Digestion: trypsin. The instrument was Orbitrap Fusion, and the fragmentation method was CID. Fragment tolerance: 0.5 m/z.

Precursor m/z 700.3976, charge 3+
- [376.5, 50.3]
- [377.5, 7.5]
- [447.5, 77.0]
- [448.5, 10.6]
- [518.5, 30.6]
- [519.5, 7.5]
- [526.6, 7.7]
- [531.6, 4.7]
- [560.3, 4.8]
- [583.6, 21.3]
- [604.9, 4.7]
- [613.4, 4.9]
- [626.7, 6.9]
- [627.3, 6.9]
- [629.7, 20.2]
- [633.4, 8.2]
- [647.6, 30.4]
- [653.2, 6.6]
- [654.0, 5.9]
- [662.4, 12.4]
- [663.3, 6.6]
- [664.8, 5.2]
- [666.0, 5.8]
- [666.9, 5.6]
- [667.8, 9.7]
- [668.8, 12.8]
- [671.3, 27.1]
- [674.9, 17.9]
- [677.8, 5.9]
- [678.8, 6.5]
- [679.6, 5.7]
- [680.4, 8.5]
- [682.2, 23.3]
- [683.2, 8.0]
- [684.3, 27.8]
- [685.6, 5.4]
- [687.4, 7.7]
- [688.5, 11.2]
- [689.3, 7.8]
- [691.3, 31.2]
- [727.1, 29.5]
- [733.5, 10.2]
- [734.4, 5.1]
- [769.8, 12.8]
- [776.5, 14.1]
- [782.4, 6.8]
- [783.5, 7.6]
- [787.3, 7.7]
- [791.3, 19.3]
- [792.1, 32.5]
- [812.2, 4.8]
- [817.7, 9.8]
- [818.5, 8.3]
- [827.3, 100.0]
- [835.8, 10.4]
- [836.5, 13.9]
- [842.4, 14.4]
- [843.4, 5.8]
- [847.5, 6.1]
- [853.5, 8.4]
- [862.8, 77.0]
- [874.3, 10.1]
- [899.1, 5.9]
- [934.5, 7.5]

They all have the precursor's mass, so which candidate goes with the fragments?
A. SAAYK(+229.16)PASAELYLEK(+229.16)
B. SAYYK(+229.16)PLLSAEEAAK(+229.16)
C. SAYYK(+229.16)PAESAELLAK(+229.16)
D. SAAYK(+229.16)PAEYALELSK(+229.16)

B (SAYYK(+229.16)PLLSAEEAAK(+229.16)). How many b and y ions match? 7 for A, 17 for B, 8 for C and 8 for D.

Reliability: 0.99
Peak annotations:
ion	m/z
y1	376.5
y1 M+1	377.5
y2	447.5
y2 M+1	448.5
y3	518.5
y3 M+1	519.5
b8++	583.6
y10++	629.7
y4	647.6
b10++	662.4
b11++	727.1
y5	776.5
b13++	827.3
b5	842.4
b5 M+1	843.4
y6	847.5
b14-H2O++	853.5
b14++	862.8
y7	934.5